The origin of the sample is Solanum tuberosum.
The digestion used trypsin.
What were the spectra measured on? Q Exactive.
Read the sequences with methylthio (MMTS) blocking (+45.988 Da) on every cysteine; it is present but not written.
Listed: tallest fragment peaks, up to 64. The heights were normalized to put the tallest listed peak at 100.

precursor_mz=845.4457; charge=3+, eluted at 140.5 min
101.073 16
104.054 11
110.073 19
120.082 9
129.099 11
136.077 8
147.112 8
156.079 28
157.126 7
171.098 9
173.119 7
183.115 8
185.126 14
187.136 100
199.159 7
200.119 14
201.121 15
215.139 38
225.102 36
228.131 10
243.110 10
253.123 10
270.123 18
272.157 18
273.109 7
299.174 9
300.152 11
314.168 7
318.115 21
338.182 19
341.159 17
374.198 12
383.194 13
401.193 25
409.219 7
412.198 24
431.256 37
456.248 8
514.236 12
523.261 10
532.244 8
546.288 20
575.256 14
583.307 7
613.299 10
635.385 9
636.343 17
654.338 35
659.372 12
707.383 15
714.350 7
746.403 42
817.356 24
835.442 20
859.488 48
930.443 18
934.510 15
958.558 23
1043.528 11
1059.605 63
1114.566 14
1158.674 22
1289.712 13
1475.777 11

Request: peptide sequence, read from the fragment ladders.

The precursor sits at m/z 845.4457 with charge 3+, so the neutral mass is 2533.315 Da.

We read the y series from the C-terminus, starting from water plus a proton (19.018):
y1 156.079: +137.061 = H
y2 270.123: +114.044 = N
y3 341.159: +71.036 = A
y4 412.198: +71.039 = A
y5 575.256: +163.058 = Y
y7 817.356: +242.100 = a gap consistent with N + Q
y8 930.443: +113.087 = L/I
y9 1043.528: +113.085 = L/I
y10 1114.566: +71.038 = A
From the last y ion to the whole peptide (MH+): 1419.76 = an open gap

Here is the b series, read from the N-terminus and starting from a proton (1.007):
b2 225.102: +224.095 = a gap consistent with H + S
b3 338.182: +113.080 = L/I
b4 409.219: +71.037 = A
b5 523.261: +114.042 = N
b6 636.343: +113.082 = L/I
b7 707.383: +71.040 = A
b8 835.442: +128.059 = Q
b9 934.510: +99.068 = V

Between the cleavages of b 934.510 and y 1114.566, by the precursor mass: 486.25 = an open gap

Partial sequence: <224.095>LANLAQV<486.25>ALL<242.100>YAANH. Mass does not tell L from I, so L stands for either.

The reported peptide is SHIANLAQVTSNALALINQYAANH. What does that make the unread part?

SH weighs 224.091, for the gap of 224.095.
TSNAL weighs 486.244, for the gap of 486.25.
NQ weighs 242.102, for the gap of 242.100.
The whole peptide comes to 2533.304 Da, against 2533.315 measured.

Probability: 0.99
Fragment annotation: 156.079: y1 | 270.123: y2 | 341.159: y3 | 412.198: y4 | 575.256: y5 | 817.356: y7 | 930.443: y8 | 1043.528: y9 | 1114.566: y10 | 225.102: b2 | 338.182: b3 | 409.219: b4 | 523.261: b5 | 636.343: b6 | 707.383: b7 | 835.442: b8 | 934.510: b9 | 654.338: b13(2+) | 746.403: b15(2+) | 859.488: b17(2+) | 243.110: int NQ | 299.174: int IAN | 110.073: immonium H | 136.077: immonium Y